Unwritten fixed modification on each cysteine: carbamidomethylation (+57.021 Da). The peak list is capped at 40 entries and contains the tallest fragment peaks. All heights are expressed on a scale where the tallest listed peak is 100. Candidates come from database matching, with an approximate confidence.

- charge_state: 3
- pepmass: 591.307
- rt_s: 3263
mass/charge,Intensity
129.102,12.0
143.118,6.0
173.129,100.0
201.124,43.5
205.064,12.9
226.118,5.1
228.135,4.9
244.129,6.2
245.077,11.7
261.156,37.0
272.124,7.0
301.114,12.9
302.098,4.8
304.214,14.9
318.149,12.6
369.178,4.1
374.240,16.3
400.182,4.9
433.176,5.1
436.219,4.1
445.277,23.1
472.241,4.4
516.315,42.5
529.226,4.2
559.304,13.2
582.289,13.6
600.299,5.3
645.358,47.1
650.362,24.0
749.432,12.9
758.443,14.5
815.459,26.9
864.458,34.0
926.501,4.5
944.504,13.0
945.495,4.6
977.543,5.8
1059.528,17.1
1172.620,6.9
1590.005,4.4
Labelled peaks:
- y1-H2O, 129.10
- a2, 173.13
- b2, 201.12
- int. LN, 228.14
- y2-NH3, 244.13
- int. DE, 245.08
- y2, 261.16
- int. VGD, 272.12
- int. GDGA, 301.11
- int. DEG, 302.10
- y3, 374.24
- y4, 445.28
- b5, 472.24
- y5, 516.32
- b7-H2O, 582.29
- b7, 600.30
- y6, 645.36
- y7, 758.44
- y8, 815.46
- y9-H2O, 926.50
- y9, 944.50
- y10, 1059.53
- y11, 1172.62
Candidates, best first:
#1 SIVGDGALDEGLEAALNK | confident
Elemental formula: C75H126N20O29 | Matched intensity: 73% | Bonds covered: 12 of 17 | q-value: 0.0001 | Protein's organism: Synechocystis sp. | Residues whose order the peaks leave open: S1-I2, V3-D5, G6-A7, N17-K18

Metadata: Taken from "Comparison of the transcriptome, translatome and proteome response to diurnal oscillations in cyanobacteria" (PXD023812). The biological material was derived from Synechocystis sp. PCC 6803 substr. GT-I. Recorded for this sample: strain: PCC 6803 substrain GT-I; material: cells; medium: BG-11; setting: turbidostat photobioreactor, artificial day-night light regime, 7% CO2. Protease: trypsin. Fragmentation: HCD; instrument: Q Exactive HF.